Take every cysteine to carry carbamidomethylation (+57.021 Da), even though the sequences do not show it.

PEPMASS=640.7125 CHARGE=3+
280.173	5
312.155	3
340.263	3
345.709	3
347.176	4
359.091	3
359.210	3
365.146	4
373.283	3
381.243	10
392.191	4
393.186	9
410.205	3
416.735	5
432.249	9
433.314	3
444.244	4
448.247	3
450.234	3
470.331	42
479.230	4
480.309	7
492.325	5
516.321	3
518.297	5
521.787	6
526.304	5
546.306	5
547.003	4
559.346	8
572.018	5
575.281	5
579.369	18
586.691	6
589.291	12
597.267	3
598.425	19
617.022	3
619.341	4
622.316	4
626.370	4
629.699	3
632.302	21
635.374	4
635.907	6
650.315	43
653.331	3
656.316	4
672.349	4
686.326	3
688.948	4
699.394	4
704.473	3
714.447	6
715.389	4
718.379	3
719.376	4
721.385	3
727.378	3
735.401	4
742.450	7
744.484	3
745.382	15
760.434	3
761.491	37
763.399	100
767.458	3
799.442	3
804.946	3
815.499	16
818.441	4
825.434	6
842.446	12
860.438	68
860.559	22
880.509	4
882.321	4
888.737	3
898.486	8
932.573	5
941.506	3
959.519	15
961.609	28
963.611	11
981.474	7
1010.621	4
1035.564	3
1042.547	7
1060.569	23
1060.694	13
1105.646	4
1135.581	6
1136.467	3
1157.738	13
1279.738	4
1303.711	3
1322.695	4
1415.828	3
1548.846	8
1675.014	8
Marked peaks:
m/z 763.40: b(7)
m/z 860.44: b(8)
m/z 650.32: b(6)
m/z 470.33: y(4)
m/z 761.49: y(6)
m/z 961.61: y(8)
m/z 1060.57: b(10)
m/z 860.56: y(7)
m/z 632.30: b(6)-H2O
m/z 598.43: y(5)
m/z 579.37: y(10)++
m/z 745.38: b(7)-H2O
m/z 959.52: b(9)
m/z 1157.74: y(10)
m/z 842.45: b(8)-H2O
m/z 381.24: y(6)++
m/z 1675.01: y(14)
m/z 1042.55: b(10)-H2O
m/z 521.79: b(10)-H2O++
m/z 635.91: y(11)++
m/z 518.30: int. FKEI
m/z 735.40: a(7)
m/z 622.32: a(6)
m/z 1322.70: b(12)
m/z 653.33: b(12)-NH3++
m/z 373.28: y(3)
m/z 941.51: b(9)-H2O
First choice: GSTFKEIPVTVYKPIIK
Match probability: 0.99
Calculated monoisotopic mass: 1919.1132 Da
Precursor mass error: +1.3 ppm
Intensity explained: 61%
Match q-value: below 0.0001
Organism: Homo sapiens
Measured neutral mass: 1919.116 Da
Residues whose order the peaks leave open: G1-T3, F4-E6, I15-K17

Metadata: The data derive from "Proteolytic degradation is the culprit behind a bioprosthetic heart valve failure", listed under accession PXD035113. organism=Homo sapiens. Digest: trypsin. MS used: maXis.